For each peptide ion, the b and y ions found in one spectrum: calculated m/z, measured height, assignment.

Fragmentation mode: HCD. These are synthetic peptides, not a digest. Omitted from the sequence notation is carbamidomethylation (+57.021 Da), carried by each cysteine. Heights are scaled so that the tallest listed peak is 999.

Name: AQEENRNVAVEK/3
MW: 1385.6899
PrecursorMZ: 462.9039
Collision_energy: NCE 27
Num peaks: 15
147.113 62 y1
200.103 163 b2
276.155 65 y2
329.146 12 b3
375.224 34 y3
408.240 12 y7 2+
421.691 6 b7 2+
446.261 62 y4
465.262 78 y8 2+
471.225 11 b8 2+
529.783 136 y9 2+
545.329 10 y5
594.304 999 y10 2+
658.334 107 y11 2+
1012.481 5 b9

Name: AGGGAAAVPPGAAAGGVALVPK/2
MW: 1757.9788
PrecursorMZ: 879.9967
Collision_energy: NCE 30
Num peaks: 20
129.066 15 b2
147.113 46 y1
186.087 24 b3
243.109 53 b4
244.166 203 y2
314.146 170 b5
343.234 13 y3
385.183 334 b6
456.220 573 b7
527.355 16 y5
554.330 18 y13 2+
555.289 299 b8
602.856 278 y14 2+
652.341 37 b9
740.466 26 y8
749.394 127 b10
1010.599 51 y12
1107.652 41 y13
1204.705 999 y14
1303.773 57 y15

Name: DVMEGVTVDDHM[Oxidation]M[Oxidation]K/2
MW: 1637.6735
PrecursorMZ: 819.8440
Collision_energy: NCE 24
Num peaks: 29
147.113 37 y1
215.103 325 b2
294.148 50 y2
346.143 277 b3
441.184 96 y3
475.186 193 b4
504.710 31 y8 2+
532.207 309 b5
554.244 35 y9 2+
578.242 154 y4
582.755 272 y10 2+
631.276 328 b6
647.276 343 y11 2+
693.269 174 y5
712.796 864 y12 2+
732.323 123 b7
762.331 161 y13 2+
808.296 487 y6
831.392 61 b8
907.365 331 y7
946.419 41 b9
1008.412 999 y8
1061.446 34 b10
1107.481 124 y9
1164.502 585 y10
1198.505 53 b11
1293.545 206 y11
1424.585 52 y12
1492.575 37 b13

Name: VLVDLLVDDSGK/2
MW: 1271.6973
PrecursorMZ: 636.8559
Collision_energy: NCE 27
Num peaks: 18
147.113 126 y1
204.134 42 y2
213.160 999 b2
291.166 60 y3
312.228 123 b3
406.193 86 y4
427.255 185 b4
521.220 200 y5
530.780 66 y10 2+
540.339 139 b5
587.322 48 y11 2+
620.289 514 y6
653.423 71 b6
733.373 473 y7
846.457 301 y8
961.484 731 y9
1060.552 948 y10
1173.636 92 y11

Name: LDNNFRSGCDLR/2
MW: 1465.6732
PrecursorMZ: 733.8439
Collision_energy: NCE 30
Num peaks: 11
175.119 122 y1
229.118 12 b2
288.203 999 y2
590.246 15 b10 2+
619.788 621 y10 2+
620.282 105 y5
677.302 11 y11 2+
707.314 68 y6
760.374 15 b6
1179.485 749 b10
1292.569 37 b11

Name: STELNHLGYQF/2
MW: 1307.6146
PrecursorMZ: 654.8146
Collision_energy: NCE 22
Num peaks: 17
166.086 601 y1
189.087 204 b2
294.145 255 y2
318.130 179 b3
457.208 82 y3
508.246 95 b9 2+
560.775 69 y9 2+
572.275 999 b10 2+
682.315 83 b6
764.373 78 y6
795.400 193 b7
852.421 273 b8
878.416 196 y7
991.500 205 y8
1015.484 610 b9
1120.542 259 y9
1143.543 351 b10

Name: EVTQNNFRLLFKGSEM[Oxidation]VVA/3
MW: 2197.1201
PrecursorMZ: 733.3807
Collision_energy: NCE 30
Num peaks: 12
189.123 999 y2
229.118 657 b2
330.166 95 b3
817.936 111 b14 2+
882.457 258 b15 2+
955.975 685 b16 2+
983.487 306 y9
985.512 700 y17 2+
989.480 125 b8
1005.509 568 b17 2+
1215.648 279 b10
1362.716 426 b11

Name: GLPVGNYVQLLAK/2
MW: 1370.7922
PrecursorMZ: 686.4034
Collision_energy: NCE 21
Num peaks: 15
147.113 17 y1
171.113 21 b2
218.150 22 y2
268.166 28 b3
331.234 8 y3
367.234 24 b4
424.255 15 b5
444.318 7 y4
572.377 8 y5
601.351 999 y11 2+
671.445 11 y6
948.551 15 y8
1005.573 75 y9
1104.641 16 y10
1201.694 25 y11

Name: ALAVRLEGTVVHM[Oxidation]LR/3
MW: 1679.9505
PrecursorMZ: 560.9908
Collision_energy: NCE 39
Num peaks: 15
175.119 999 y1
185.128 316 b2
256.166 318 b3
256.171 318 b5 2+
286.652 136 y4 2+
288.203 378 y2
336.187 45 y5 2+
435.238 148 y3
511.335 54 b5
572.297 366 y4
671.366 186 y5
748.922 273 y13 2+
911.531 255 b9
1010.599 147 b10
1109.668 71 b11

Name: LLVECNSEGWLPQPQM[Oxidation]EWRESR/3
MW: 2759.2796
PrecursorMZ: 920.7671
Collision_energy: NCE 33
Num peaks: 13
175.119 269 y1
227.175 999 b2
262.151 155 y2
326.244 138 b3
617.785 210 y9 2+
730.341 805 y11 2+
733.374 137 y5
786.883 275 y12 2+
908.433 339 y14 2+
1073.492 148 y17 2+
1153.507 280 y18 2+
1218.029 250 y19 2+
1267.563 221 y20 2+